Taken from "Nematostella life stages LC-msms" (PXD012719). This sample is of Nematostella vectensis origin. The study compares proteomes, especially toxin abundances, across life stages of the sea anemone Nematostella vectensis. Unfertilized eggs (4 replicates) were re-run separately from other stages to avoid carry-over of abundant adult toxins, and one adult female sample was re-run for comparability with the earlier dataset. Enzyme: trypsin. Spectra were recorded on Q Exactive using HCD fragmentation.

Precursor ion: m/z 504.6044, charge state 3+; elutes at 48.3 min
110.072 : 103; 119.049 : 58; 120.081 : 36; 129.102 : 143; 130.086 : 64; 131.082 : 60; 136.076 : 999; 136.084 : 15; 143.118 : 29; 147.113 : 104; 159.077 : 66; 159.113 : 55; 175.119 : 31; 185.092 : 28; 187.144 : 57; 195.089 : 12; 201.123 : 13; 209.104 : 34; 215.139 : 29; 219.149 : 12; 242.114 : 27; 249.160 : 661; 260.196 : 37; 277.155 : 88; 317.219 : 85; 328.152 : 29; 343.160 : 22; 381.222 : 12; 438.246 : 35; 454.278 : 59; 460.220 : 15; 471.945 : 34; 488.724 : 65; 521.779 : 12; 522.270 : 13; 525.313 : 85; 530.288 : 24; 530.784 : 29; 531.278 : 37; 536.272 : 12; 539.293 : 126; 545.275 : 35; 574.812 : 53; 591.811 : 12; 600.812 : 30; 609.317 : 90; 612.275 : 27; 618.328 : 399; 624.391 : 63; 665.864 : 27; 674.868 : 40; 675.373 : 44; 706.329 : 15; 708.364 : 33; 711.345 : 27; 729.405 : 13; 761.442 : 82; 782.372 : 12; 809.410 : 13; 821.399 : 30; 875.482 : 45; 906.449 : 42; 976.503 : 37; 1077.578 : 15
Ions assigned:
imm(Y): 136.076
a2+: 249.160
y12++: 618.328
y1-H2O+: 129.102
y10++: 539.293
y1+: 147.113
imm(H): 110.072
y12-H2O++: 609.317
b2+: 277.155
y3+: 317.219
y5+: 525.313
y7+: 761.442
SA internal: 159.077
y1-NH3+: 130.086
SA-CO internal: 131.082
y4+: 454.278
y3++: 159.113
y11++: 574.812
y8+: 875.482
y13++ M+1: 675.373
y13++: 674.868
y2+: 260.196
y8++: 438.246
AH internal: 209.104
y10-NH3++: 530.784
y13-H2O++: 665.864
y10-H2O++: 530.288
y10+: 1077.578
LS internal: 201.123
y7++: 381.222
b5+: 536.272
HG internal: 195.089
Likeliest peptide: YLSATTNHVAHGLK 0.99
Mods: none
Elemental formula: C67H106N20O20
Monoisotopic mass: 1510.7892 Da
Matched intensity: 80%
Taxon: Nematostella vectensis
Observed mass: 1510.791 Da
Residues the ladder does not order: H8-V9